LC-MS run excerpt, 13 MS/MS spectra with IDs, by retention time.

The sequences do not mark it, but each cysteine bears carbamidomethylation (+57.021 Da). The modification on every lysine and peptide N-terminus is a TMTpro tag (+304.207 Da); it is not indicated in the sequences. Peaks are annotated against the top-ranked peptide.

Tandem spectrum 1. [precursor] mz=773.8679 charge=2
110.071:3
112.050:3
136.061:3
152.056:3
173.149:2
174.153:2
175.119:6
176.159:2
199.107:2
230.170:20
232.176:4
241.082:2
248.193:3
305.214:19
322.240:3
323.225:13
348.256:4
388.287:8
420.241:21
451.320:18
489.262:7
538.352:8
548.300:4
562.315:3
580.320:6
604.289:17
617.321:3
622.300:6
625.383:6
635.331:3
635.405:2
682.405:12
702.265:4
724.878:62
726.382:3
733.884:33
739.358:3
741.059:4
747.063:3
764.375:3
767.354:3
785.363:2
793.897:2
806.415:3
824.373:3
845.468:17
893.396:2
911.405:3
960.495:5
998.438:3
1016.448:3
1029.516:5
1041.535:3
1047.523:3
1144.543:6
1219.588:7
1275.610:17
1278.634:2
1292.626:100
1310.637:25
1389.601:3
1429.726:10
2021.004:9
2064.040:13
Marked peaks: 451.32: y1+; 538.35: y2+; 625.38: y3+; 682.41: y4+; 845.47: y5+; 960.50: y6+; 420.24: b1+; 702.27: b3+; 1029.52: y7-H3PO4+; 489.26: b2-H3PO4+; 604.29: b3-H3PO4+; 767.35: b4-H3PO4+; 824.37: b5-H3PO4+; 911.41: b6-H3PO4+; 998.44: b7-H3PO4+; 724.88: parent-H3PO4++; 305.21: intact tag
ID: DS[Phospho]DYGSSK
Confidence in the match: 0.99
Not ruled out: none found
Theoretical neutral mass: 1545.7209 Da; Cleavages seen: 7 of 7; Peptide ends: one end was not made by the enzyme

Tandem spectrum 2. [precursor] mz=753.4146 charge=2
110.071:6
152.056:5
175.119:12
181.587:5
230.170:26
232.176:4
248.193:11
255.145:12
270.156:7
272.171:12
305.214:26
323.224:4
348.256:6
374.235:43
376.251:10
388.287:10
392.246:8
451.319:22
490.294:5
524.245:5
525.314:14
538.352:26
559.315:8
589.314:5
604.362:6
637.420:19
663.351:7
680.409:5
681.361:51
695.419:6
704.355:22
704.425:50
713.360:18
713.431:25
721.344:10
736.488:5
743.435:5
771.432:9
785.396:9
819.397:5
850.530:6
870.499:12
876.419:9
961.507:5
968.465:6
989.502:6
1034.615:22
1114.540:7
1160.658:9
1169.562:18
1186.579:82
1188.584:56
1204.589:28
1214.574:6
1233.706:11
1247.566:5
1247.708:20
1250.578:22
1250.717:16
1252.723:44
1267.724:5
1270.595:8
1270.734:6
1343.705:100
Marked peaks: 451.32: y1+; 538.35: y2+; 637.42: y3+; 736.49: y4+; 850.53: y5+; 1034.62: y7+; 771.43: b5-H3PO4+; 870.50: b6-H3PO4+; 704.43: parent-H3PO4++; 305.21: intact tag
ID: S[Phospho]PSNVVSK
Confidence in the match: 0.95
Not ruled out: none found
Theoretical neutral mass: 1504.8148 Da; Cleavages seen: 6 of 7; Peptide ends: one end was not made by the enzyme

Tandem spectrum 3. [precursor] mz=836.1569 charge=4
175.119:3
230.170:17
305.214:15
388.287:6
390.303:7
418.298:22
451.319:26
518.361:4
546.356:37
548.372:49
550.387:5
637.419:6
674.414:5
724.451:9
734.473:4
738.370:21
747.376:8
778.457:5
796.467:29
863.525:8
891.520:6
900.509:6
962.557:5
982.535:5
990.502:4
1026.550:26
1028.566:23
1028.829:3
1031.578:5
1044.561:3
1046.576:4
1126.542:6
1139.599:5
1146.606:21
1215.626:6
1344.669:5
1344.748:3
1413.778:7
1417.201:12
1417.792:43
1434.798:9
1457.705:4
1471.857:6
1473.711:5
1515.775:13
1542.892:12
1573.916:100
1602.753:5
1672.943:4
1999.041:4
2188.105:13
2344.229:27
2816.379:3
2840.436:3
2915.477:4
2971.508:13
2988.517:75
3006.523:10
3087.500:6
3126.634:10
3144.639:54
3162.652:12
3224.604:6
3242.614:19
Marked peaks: 451.32: y1+; 550.39: y2+; 637.42: y3+; 724.45: y4+; 982.54: y6+; 1471.86: y8+; 1542.89: y9+; 891.52: b5+; 962.56: b6+; 1999.04: y13-H3PO4+; 1031.58: b7-H3PO4+; 1146.61: b8-H3PO4+; 863.53: a5+; 305.21: intact tag
ID: RETTVAS[Phospho]DS[Phospho]EEEAGKEESSVK isolated at M+1
Confidence in the match: 0.90
Not ruled out: none found
Theoretical neutral mass: 3339.5942 Da; Cleavages seen: 9 of 20

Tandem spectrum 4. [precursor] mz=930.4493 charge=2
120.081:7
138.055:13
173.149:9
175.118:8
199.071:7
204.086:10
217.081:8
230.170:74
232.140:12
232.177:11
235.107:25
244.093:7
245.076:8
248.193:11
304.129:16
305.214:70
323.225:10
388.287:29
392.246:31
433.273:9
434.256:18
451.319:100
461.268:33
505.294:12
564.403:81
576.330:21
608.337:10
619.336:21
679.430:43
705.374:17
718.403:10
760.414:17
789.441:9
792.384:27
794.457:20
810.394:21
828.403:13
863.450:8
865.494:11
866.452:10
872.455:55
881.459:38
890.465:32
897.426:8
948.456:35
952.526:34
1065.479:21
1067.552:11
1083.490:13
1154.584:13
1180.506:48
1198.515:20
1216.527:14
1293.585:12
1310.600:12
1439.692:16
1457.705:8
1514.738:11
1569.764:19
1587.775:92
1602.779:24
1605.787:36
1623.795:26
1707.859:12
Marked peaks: 451.32: y1+; 564.40: y2+; 679.43: y3+; 794.46: y4+; 865.49: y5+; 952.53: y6+; 1067.55: y7+; 392.25: b1+; 461.27: b2-H2O+; 608.34: b3-H2O+; 810.39: b5-H3PO4+; 897.43: b6-H3PO4+; 1083.49: b8-H3PO4+; 1198.52: b9-H3PO4+; 881.46: parent-H3PO4++; 120.08: immonium F; 305.21: intact tag
ID: SSFS[Phospho]N[Deamidated]SADDIK
Confidence in the match: 0.85
Not ruled out: none found
Theoretical neutral mass: 1858.8847 Da; Cleavages seen: 8 of 10

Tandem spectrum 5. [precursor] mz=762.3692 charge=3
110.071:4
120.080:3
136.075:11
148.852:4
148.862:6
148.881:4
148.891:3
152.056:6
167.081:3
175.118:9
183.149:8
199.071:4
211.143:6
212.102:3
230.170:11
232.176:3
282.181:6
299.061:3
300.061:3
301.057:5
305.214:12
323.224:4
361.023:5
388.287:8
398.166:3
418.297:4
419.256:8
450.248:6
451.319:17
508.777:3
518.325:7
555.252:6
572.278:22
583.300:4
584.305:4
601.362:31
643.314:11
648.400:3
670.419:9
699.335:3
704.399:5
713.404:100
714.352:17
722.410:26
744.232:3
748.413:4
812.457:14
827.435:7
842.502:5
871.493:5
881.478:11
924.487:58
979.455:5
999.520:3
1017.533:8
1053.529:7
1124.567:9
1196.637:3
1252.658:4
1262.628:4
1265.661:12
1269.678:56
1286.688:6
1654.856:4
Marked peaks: 175.12: y1+; 572.28: y6+; 643.31: y7+; 714.35: y8+; 827.44: y9+; 924.49: y10+; 1053.53: y11+; 1124.57: y12+; 419.26: b1+; 518.33: b2+; 699.34: b3+; 555.25: y6-NH3+; 601.36: b3-H3PO4+; 812.46: b5-H3PO4+; 979.46: b6-H2O+; 1262.63: b9-H3PO4+; 212.10: internal PGG; 282.18: internal PLA; 398.17: internal PGGGE; 136.08: immonium Y; 305.21: intact tag
ID: NVT[Phospho]PNSYAEPLAAPGGGER isolated at M+1
Confidence in the match: 0.99
Not ruled out: none found
Theoretical neutral mass: 2283.0857 Da; Cleavages seen: 11 of 18

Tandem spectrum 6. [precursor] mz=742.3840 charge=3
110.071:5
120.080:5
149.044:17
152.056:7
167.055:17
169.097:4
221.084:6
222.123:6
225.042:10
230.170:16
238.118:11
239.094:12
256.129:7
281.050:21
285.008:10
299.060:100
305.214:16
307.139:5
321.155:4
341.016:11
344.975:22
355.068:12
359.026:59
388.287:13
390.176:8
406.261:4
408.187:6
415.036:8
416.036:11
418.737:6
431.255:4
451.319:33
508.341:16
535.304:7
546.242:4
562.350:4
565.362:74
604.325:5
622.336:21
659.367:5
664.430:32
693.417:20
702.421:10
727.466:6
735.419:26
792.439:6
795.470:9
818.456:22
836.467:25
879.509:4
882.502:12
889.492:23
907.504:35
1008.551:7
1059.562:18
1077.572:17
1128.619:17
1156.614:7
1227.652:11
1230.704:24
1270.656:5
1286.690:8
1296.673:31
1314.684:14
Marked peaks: 451.32: y1+; 508.34: y2+; 565.36: y3+; 664.43: y4+; 795.47: y5+; 882.50: y6+; 406.26: b1+; 535.30: b2+; 622.34: b3+; 735.42: b4+; 836.47: b5+; 907.50: b6+; 1008.55: b7+; 604.33: b3-H2O+; 818.46: b5-H2O+; 889.49: b6-H2O+; 1077.57: b8-H3PO4+; 879.51: a6+; 238.12: internal PAS-H2O; 256.13: internal PAS; 305.21: intact tag
ID: TESITATS[Phospho]PASMVGGK
Confidence in the match: 0.98
Not ruled out: none found
Theoretical neutral mass: 2224.1307 Da; Cleavages seen: 13 of 15

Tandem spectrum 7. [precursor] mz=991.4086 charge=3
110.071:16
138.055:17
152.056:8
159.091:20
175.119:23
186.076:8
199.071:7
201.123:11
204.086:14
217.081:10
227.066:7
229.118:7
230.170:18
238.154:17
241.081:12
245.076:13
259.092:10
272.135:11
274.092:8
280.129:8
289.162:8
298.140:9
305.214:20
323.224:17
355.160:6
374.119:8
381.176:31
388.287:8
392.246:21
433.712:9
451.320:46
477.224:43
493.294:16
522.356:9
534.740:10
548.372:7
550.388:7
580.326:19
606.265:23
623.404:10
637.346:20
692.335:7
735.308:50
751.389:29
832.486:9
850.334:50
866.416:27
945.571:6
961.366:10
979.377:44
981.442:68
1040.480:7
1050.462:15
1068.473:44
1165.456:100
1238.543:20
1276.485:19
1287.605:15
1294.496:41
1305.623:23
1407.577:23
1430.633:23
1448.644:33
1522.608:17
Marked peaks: 175.12: y1+; 289.16: y2+; 477.22: y4+; 606.27: y5+; 735.31: y6+; 850.33: y7+; 979.38: y8+; 1165.46: y9+; 1294.50: y10+; 1407.58: y11+; 1522.61: y12+; 392.25: b1+; 493.29: b2+; 580.33: b3+; 637.35: b4+; 751.39: b5+; 866.42: b6+; 981.44: b7+; 1068.47: b8+; 272.14: y2-NH3+; 961.37: y8-H2O+; 1276.49: y10-H2O+; 1050.46: b8-H2O+; 1238.54: b10-H3PO4+; 1040.48: a8+; 201.12: internal LD-CO; 217.08: internal ED-CO; 227.07: internal ED-H2O; 229.12: internal LD; 241.08: internal EE-H2O; 245.08: internal ED; 259.09: internal EE; 374.12: internal EDE; 159.09: immonium W; 305.21: intact tag
ID: STSGNDDSTS[Phospho]LDLEWEDEEGMNR isolated at M+1
Confidence in the match: 0.85
Not ruled out: STSGNDDST[Phospho]SLDLEWEDEEGMNR isolated at M+1 0.15
The peaks do not settle the modification site.
Theoretical neutral mass: 2970.2035 Da; Cleavages seen: 19 of 22

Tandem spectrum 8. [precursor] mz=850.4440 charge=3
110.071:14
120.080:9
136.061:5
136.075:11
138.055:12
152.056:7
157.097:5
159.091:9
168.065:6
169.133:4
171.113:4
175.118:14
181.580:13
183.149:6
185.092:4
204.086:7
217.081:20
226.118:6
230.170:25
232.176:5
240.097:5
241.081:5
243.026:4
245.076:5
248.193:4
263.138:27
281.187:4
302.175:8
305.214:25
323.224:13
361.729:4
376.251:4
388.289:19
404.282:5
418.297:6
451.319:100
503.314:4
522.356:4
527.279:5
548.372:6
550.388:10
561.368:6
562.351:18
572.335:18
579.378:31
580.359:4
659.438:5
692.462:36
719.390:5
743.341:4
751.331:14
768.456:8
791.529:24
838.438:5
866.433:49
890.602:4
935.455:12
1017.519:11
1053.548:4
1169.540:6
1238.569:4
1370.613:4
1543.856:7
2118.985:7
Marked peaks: 451.32: y1+; 579.38: y2+; 692.46: y3+; 791.53: y4+; 890.60: y5+; 503.31: b2+; 866.43: b5+; 1169.54: b8+; 1370.61: b10+; 561.37: y2-H2O+; 562.35: y2-NH3+; 572.34: b3-H3PO4+; 768.46: b5-H3PO4+; 935.46: b6-H2O+; 1238.57: b9-H2O+; 838.44: a5+; 171.11: internal AV; 217.08: internal TD; 305.21: intact tag
ID: PTS[Phospho]PVSTDSNMSAVVIQK
Confidence in the match: 0.98
Not ruled out: none found
Theoretical neutral mass: 2548.3105 Da; Cleavages seen: 9 of 17

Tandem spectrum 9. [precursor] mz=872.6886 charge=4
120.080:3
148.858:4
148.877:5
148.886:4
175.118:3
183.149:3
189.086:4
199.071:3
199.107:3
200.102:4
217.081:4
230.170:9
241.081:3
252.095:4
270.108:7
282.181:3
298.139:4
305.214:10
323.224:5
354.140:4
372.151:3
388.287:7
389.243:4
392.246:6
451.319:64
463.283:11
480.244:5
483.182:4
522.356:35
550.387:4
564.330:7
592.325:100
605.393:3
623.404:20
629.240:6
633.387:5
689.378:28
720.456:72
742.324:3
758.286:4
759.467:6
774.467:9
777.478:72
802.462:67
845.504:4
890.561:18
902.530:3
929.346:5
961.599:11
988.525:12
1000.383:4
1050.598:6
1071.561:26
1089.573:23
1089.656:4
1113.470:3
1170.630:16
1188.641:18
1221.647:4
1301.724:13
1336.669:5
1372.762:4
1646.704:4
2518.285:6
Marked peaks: 451.32: y1+; 522.36: y2+; 623.40: y3+; 720.46: y4+; 777.48: y5+; 389.24: y5++; 890.56: y6+; 961.60: y7+; 1089.66: y8+; 392.25: b1+; 463.28: b2+; 592.33: b3+; 689.38: b4+; 802.46: b5+; 988.53: b7+; 605.39: y3-H2O+; 759.47: y5-H2O+; 1071.56: b8-H3PO4+; 1170.63: b9-H3PO4+; 564.33: a3+; 774.47: a5+; 189.09: internal SE-CO; 199.07: internal SE-H2O; 199.11: internal PT; 200.10: internal AQ; 217.08: internal SE; 282.18: internal PLA; 298.14: internal AEP; 372.15: internal EGNA; 305.21: intact tag
ID: SAEPLAN[Deamidated]T[Phospho]VLASETEEEGNAQALGPTAK
Confidence in the match: 0.90
Not ruled out: none found
Theoretical neutral mass: 3486.7264 Da; Cleavages seen: 14 of 27

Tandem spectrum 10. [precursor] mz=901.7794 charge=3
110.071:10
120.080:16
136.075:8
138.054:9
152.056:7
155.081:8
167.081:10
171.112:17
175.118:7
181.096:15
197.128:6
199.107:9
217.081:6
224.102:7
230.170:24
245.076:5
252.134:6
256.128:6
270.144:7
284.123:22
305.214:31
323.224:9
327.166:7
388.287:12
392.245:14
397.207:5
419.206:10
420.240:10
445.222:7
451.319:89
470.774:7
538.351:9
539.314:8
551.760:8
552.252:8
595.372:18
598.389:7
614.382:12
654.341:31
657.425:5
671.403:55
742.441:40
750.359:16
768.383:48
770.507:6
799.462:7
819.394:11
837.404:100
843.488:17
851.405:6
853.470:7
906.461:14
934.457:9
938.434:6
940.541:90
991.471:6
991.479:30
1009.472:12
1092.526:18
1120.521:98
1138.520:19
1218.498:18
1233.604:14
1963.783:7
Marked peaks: 451.32: y1+; 614.38: y2+; 671.40: y3+; 742.44: y4+; 843.49: y5+; 940.54: y6+; 470.77: y6++; 392.25: b1+; 539.31: b2+; 654.34: b3+; 768.38: b4+; 1218.50: b8+; 837.40: b5-H3PO4+; 934.46: b6-H3PO4+; 991.48: b7-H3PO4+; 1120.52: b8-H3PO4+; 1233.60: b9-H3PO4+; 155.08: internal PG; 171.11: internal LG; 181.10: internal PT-H2O; 199.11: internal PT; 252.13: internal PTA-H2O; 270.14: internal PTA; 284.12: internal PGE; 327.17: internal PTAG; 397.21: internal PGEL; 120.08: immonium F; 136.08: immonium Y; 305.21: intact tag
ID: SFDNS[Phospho]PGELGSSSLPTAGYK isolated at M+1
Confidence in the match: 0.99
Not ruled out: none found
Theoretical neutral mass: 2701.3133 Da; Cleavages seen: 11 of 19

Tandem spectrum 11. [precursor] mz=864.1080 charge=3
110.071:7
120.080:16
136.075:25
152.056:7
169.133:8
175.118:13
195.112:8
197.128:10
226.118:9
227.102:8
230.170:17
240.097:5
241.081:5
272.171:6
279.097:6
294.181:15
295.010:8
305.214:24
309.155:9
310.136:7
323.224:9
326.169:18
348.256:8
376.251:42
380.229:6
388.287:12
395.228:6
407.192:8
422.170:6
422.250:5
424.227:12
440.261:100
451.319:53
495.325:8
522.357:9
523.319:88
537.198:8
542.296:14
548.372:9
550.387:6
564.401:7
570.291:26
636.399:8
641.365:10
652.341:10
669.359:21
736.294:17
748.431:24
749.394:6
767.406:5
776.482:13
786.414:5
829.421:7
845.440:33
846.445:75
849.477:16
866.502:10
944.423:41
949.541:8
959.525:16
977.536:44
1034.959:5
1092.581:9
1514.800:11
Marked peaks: 175.12: y1+; 440.26: y4+; 944.42: y8+; 376.25: b1+; 523.32: b2+; 748.43: b4+; 849.48: b5+; 977.54: b6+; 422.25: y4-H2O+; 652.34: y6-H3PO4+; 749.39: y7-H3PO4+; 846.45: y8-H3PO4+; 1092.58: y10-H3PO4+; 1514.80: y14-H3PO4+; 959.53: b6-H2O+; 348.26: a1+; 495.33: a2+; 949.54: a6+; 169.13: internal PV-CO; 195.11: internal PP; 197.13: internal PV; 226.12: internal PQ; 227.10: internal PE; 294.18: internal PPV; 326.17: internal PVE; 570.29: internal PPVEF; 669.36: internal PPVEFV; 120.08: immonium F; 305.21: intact tag
ID: AFPQTQPPVEFVPPET[Phospho]PPAR isolated at M+1
Confidence in the match: 0.99
Not ruled out: none found
Theoretical neutral mass: 2588.3001 Da; Cleavages seen: 8 of 19

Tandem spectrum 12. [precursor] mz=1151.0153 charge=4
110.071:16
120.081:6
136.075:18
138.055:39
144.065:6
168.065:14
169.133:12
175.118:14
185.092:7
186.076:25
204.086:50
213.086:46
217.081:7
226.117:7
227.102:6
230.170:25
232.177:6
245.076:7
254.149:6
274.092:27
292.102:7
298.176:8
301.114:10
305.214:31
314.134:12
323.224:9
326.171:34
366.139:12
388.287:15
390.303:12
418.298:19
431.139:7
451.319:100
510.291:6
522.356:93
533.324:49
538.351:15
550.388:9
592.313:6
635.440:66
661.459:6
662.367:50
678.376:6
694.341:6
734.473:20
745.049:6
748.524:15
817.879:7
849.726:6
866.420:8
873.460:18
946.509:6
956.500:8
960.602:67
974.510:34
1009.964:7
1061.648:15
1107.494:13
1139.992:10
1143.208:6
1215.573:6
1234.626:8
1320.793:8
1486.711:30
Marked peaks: 451.32: y1+; 522.36: y2+; 635.44: y3+; 748.52: y4+; 960.60: y6+; 1061.65: y7+; 1009.96: y15++; 418.30: b1+; 533.32: b2+; 662.37: b3+; 873.46: b5+; 974.51: b6+; 1234.63: b8+; 1486.71: b10+; 956.50: b6-H2O+; 390.30: a1+; 946.51: a6+; 185.09: internal PD-CO; 213.09: internal PD; 217.08: internal DE-CO; 227.10: internal EP; 245.08: internal DE; 301.11: internal EGN; 314.13: internal TPD; 326.17: internal PDI; 431.14: internal DEDA; 510.29: internal PDILA; 110.07: immonium H; 136.08: immonium Y; 305.21: intact tag
ID: IDEPNTPYHN[Deamidated]MIGDDEDAYSDS[Phospho]EGNEVM[Oxidation]TPDILAK
Confidence in the match: 0.85
Not ruled out: none found
Theoretical neutral mass: 4600.0320 Da; Cleavages seen: 14 of 34

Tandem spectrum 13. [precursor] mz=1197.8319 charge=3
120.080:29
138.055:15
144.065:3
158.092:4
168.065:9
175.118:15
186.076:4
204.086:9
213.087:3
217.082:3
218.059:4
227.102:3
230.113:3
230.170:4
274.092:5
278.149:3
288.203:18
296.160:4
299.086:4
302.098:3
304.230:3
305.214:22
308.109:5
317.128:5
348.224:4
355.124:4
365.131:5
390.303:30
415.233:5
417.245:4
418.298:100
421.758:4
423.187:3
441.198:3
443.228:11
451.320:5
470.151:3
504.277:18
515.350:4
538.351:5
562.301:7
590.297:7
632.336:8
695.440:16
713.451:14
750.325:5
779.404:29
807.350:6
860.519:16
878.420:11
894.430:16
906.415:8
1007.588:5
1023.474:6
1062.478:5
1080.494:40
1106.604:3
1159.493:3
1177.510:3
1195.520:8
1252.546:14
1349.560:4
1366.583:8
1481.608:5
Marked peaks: 175.12: y1+; 288.20: y2+; 417.25: y3+; 504.28: y4+; 632.34: y5+; 779.40: y6+; 894.43: y7+; 1023.47: y8+; 1080.49: y9+; 1195.52: y10+; 1252.55: y11+; 1366.58: y12+; 1481.61: y13+; 418.30: b1+; 515.35: b2+; 713.45: b4+; 860.52: b5+; 1007.59: b6+; 158.09: y1-NH3+; 1062.48: y9-H2O+; 1177.51: y10-H2O+; 1349.56: y12-NH3+; 695.44: b4-H2O+; 390.30: a1+; 217.08: internal DT; 218.06: internal CG; 278.15: internal PPT-H2O; 296.16: internal PPT; 302.10: internal N[Deamidated]GE; 308.11: internal FC; 317.13: internal CGV; 443.23: internal PPTF; 590.30: internal PPTFF; 750.33: internal PPTFFC; 120.08: immonium F; 305.21: intact tag
ID: LPPTFFCGVCS[Phospho]DTDEDNGN[Deamidated]GEDFQSELR
Confidence in the match: 0.90
Not ruled out: none found
Theoretical neutral mass: 3590.4816 Da; Cleavages seen: 18 of 27

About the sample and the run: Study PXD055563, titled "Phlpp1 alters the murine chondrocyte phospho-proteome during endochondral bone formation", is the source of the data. Origin (species): Mus musculus. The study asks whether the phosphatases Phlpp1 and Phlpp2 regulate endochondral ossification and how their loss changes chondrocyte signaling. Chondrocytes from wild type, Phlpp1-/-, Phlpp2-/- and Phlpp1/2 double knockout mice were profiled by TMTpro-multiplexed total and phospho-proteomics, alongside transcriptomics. Sample details: material: chondrocytes; extract: phosphopeptide enriched (Fe-NTA); fraction: 11. The enzyme used for digestion was trypsin. Spectra from Orbitrap Fusion Lumos.